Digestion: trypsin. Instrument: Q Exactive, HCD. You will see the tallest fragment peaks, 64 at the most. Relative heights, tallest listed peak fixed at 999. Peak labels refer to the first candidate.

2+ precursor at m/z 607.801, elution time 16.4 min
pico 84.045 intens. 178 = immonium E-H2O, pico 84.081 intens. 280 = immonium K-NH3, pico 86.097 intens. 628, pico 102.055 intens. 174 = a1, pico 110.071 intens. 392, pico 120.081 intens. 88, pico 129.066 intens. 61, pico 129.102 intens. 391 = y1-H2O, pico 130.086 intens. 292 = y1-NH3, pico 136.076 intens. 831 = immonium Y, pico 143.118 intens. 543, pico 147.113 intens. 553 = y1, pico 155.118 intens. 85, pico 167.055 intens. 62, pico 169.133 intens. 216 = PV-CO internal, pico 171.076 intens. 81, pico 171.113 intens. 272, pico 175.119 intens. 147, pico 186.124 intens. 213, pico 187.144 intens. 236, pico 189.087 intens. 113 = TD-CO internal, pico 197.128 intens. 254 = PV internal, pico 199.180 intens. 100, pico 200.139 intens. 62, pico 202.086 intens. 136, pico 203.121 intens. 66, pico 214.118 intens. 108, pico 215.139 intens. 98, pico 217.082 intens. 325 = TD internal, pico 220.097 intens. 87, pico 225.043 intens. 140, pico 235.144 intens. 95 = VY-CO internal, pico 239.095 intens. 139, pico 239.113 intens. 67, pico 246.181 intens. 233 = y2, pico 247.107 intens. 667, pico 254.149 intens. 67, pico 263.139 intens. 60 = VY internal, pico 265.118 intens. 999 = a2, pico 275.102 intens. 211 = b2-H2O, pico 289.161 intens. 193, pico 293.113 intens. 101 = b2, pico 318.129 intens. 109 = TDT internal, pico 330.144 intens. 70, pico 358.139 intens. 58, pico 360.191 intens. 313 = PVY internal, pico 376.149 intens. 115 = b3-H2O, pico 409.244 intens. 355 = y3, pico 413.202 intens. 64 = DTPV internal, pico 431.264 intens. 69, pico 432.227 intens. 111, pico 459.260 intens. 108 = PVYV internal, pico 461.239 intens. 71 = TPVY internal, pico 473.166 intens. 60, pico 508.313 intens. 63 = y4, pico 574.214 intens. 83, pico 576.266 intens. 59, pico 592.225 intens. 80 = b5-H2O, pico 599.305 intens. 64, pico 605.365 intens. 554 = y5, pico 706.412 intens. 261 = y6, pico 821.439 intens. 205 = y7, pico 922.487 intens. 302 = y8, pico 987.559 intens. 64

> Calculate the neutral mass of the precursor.
1213.587 Da, which is the difference m/z − 1.00728 multiplied by 2.

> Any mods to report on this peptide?
No modification to report.

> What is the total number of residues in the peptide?
Number of residues: 10.

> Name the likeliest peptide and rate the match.
1. EYTDTPVYVK, confident

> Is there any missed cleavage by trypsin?
No.